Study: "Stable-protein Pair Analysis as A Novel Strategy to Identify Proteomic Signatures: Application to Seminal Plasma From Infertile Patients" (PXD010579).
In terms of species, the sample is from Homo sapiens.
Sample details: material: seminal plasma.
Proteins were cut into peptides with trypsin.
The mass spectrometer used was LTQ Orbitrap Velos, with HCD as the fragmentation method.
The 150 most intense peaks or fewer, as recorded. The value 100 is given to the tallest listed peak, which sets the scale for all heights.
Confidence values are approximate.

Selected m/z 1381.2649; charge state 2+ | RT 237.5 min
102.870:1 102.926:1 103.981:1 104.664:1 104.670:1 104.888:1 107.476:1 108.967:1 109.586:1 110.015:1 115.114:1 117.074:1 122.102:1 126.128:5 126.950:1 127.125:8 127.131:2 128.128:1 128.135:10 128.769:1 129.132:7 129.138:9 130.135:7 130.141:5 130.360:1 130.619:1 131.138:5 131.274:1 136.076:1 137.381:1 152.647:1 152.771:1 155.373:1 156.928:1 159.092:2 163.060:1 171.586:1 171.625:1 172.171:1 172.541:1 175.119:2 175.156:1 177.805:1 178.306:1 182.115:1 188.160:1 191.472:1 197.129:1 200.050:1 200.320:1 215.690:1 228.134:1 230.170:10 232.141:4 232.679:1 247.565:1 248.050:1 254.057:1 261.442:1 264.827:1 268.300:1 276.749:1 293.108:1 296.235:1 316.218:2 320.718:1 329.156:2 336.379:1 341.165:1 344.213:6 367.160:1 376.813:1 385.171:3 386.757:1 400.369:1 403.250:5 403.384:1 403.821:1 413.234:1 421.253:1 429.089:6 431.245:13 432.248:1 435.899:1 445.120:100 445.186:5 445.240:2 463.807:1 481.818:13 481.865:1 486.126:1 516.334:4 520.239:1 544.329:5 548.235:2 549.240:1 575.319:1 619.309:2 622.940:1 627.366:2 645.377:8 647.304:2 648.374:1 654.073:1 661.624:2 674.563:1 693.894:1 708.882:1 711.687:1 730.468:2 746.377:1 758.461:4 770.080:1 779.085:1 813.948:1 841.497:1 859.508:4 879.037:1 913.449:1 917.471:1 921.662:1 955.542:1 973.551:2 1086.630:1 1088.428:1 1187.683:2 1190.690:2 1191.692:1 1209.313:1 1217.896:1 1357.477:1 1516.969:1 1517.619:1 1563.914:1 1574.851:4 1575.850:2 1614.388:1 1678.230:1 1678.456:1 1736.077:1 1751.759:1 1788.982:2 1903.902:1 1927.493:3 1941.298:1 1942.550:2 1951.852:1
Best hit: [+229.1629]-NSITLTNLTPGTEYVVSIVALNGR
Certainty: 99%
Monoisotopic mass: 2760.5224 Da | Precursor mass error: -2.6 ppm | Explained intensity: 42% | Backbone bonds with an ion: 12 of 23 | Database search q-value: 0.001 | From protein: Fibronectin (FN1, P02751) | Observed mass: 2760.515 Da
Assigned peaks:
- 431.25: b2
- 230.17: tag ion
- 128.14: reporter ion
- 129.14: reporter ion
- 645.38: b4
- 127.13: reporter ion
- 130.14: reporter ion
- 129.13: reporter ion
- 344.21: b1
- 544.33: b3
- 126.13: reporter ion
- 403.25: a2
- 130.14: reporter ion
- 131.14: reporter ion
- 516.33: a3
- 758.46: b5
- 232.14: y2
- 1574.85: y15
- 859.51: b6
- 385.17: internal PGTE
- 1575.85: y15 13C
- 627.37: b4-H2O
- 647.30: internal PGTEYV
- 127.13: reporter ion
- 973.55: b7
- 175.12: y1
- 548.24: internal PGTEY
- 329.16: y3-NH3
- 316.22: a1
- 1190.69: y11
- 730.47: a5
- 1788.98: y17
- 1187.68: b9
- 1086.63: b8
- 841.50: b6-H2O
- 136.08: Imm-Y
- 1191.69: y11 13C
- 955.54: b7-H2O
- 432.25: b2 13C
- 549.24: internal PGTEY 13C
- 413.23: b2-H2O
- 128.13: reporter ion